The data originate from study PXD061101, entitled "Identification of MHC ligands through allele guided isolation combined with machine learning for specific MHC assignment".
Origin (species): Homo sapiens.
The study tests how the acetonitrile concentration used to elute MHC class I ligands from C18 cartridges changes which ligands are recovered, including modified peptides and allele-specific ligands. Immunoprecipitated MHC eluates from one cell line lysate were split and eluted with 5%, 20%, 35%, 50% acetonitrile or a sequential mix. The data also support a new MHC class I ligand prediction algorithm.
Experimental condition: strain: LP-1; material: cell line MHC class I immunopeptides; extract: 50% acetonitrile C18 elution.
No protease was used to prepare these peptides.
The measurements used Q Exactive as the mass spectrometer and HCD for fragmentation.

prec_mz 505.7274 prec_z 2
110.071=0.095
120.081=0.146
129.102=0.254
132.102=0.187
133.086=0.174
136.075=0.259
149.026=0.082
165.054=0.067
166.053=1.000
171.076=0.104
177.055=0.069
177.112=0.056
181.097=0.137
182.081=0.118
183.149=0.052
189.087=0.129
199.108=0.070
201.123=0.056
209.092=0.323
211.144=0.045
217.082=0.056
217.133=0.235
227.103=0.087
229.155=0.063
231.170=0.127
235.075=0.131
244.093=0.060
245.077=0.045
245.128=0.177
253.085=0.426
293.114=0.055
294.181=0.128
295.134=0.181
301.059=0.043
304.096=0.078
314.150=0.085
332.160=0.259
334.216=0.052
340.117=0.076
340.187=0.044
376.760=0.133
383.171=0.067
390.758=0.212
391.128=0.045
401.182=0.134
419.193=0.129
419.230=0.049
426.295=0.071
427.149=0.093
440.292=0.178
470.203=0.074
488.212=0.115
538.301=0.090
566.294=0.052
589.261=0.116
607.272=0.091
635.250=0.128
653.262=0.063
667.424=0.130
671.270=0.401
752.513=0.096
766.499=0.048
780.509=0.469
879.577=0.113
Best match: EPIPFSSSM(+15.99) [99%]
Mods: oxidation on M9
Chemical formula: C44H67N9O16S
Precursor error: -2.4 ppm
Bonds covered: 6 of 8
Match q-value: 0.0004
Order not fixed by the main ion series: E1-P2, P4-F5
Fragment matches: 120.081 -> imm. F | 166.053 -> y1 | 189.087 -> y2-64 | 199.108 -> a2 | 209.092 -> b2-18 | 227.103 -> b2 | 235.075 -> y2-18 | 253.085 -> y2 | 314.150 -> internal PFS-18 | 332.160 -> internal PFS | 340.117 -> y3 | 340.187 -> b3 | 419.193 -> internal PFSS | 419.230 -> b4-18 | 427.149 -> y4 | 566.294 -> b5-18 | 607.272 -> y6-64 | 653.262 -> y6-18 | 671.270 -> y6